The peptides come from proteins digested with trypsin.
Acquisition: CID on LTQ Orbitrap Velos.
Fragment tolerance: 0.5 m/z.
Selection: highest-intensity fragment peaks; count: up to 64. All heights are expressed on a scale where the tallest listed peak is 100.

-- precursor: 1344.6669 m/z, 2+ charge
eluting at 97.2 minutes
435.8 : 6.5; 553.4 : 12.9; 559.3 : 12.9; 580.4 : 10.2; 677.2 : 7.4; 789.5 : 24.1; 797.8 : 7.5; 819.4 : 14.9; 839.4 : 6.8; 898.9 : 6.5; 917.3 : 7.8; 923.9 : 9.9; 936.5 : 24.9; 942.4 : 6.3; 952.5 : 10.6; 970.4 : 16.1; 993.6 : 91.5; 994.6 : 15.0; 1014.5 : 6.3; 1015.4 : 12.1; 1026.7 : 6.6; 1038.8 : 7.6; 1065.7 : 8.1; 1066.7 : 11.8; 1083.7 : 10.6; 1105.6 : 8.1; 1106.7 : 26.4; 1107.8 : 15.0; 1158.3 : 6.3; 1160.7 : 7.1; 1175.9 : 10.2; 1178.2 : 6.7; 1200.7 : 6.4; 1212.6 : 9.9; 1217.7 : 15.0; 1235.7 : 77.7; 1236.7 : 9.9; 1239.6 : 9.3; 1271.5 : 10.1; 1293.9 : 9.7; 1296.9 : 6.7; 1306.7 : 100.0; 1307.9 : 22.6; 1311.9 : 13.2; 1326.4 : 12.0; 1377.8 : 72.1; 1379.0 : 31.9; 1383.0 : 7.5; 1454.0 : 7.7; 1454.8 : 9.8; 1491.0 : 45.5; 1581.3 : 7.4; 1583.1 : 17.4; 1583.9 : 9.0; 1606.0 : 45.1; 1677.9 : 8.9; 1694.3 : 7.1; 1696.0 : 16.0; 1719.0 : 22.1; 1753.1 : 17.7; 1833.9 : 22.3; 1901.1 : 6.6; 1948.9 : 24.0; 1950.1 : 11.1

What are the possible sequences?
ELLVDAVDDLDLAAELGFDDAEAIR 99%

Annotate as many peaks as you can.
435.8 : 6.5 unassigned; 553.4 : 12.9 unassigned; 559.3 : 12.9 y5; 580.4 : 10.2 unassigned; 677.2 : 7.4 unassigned; 789.5 : 24.1 y7; 797.8 : 7.5 unassigned; 819.4 : 14.9 unassigned; 839.4 : 6.8 unassigned; 898.9 : 6.5 unassigned; 917.3 : 7.8 unassigned; 923.9 : 9.9 unassigned; 936.5 : 24.9 y8; 942.4 : 6.3 a9; 952.5 : 10.6 b9-H2O; 970.4 : 16.1 b9; 993.6 : 91.5 y9; 994.6 : 15.0 y9 13C; 1014.5 : 6.3 unassigned; 1015.4 : 12.1 unassigned; 1026.7 : 6.6 unassigned; 1038.8 : 7.6 unassigned; 1065.7 : 8.1 b10-H2O; 1066.7 : 11.8 unassigned; 1083.7 : 10.6 b10; 1105.6 : 8.1 unassigned; 1106.7 : 26.4 y10; 1107.8 : 15.0 y10 13C; 1158.3 : 6.3 y22-H2O(2+); 1160.7 : 7.1 unassigned; 1175.9 : 10.2 unassigned; 1178.2 : 6.7 unassigned; 1200.7 : 6.4 unassigned; 1212.6 : 9.9 unassigned; 1217.7 : 15.0 y11-H2O; 1235.7 : 77.7 y11; 1236.7 : 9.9 y11 13C; 1239.6 : 9.3 unassigned; 1271.5 : 10.1 y24-H2O(2+); 1293.9 : 9.7 b12-H2O; 1296.9 : 6.7 unassigned; 1306.7 : 100.0 y12; 1307.9 : 22.6 unassigned; 1311.9 : 13.2 b12; 1326.4 : 12.0 unassigned; 1377.8 : 72.1 y13; 1379.0 : 31.9 unassigned; 1383.0 : 7.5 b13; 1454.0 : 7.7 b14; 1454.8 : 9.8 unassigned; 1491.0 : 45.5 y14; 1581.3 : 7.4 unassigned; 1583.1 : 17.4 b15; 1583.9 : 9.0 b15 13C; 1606.0 : 45.1 y15; 1677.9 : 8.9 b16-H2O; 1694.3 : 7.1 unassigned; 1696.0 : 16.0 b16; 1719.0 : 22.1 y16; 1753.1 : 17.7 b17; 1833.9 : 22.3 y17; 1901.1 : 6.6 unassigned; 1948.9 : 24.0 y18; 1950.1 : 11.1 y18 13C

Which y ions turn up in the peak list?
y5, y7, y8, y9, y10, y11, y12, y13, y14, y15, y16, y17 and y18.